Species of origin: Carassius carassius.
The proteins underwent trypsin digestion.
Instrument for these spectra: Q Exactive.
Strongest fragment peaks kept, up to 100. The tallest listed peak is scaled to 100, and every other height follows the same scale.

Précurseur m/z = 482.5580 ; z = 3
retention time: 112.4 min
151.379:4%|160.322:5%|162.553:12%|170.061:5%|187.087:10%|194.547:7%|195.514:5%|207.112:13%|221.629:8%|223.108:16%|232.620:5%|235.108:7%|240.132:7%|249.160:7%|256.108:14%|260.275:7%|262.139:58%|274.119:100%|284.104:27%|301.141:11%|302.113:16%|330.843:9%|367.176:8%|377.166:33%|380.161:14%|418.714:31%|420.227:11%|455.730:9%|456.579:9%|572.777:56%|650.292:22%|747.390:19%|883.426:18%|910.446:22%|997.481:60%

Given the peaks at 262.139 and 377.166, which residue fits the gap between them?
The peaks are 115.027 apart, matching asparagine (N) with deamidation with residue mass 115.027.

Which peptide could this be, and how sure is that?
DWFSYLEKN[Deamidated]DK (98%)

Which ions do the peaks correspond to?
| m/z | ion |
|---|---|
| 207.112 | internal FS-CO |
| 235.108 | internal FS |
| 262.139 | y2 |
| 274.119 | a2 |
| 284.104 | b2-H2O |
| 302.113 | b2 |
| 377.166 | y3 |
| 455.730 | y7^2+ |
| 572.777 | y9^2+ |
| 747.390 | y6 |
| 910.446 | y7 |
| 997.481 | y8 |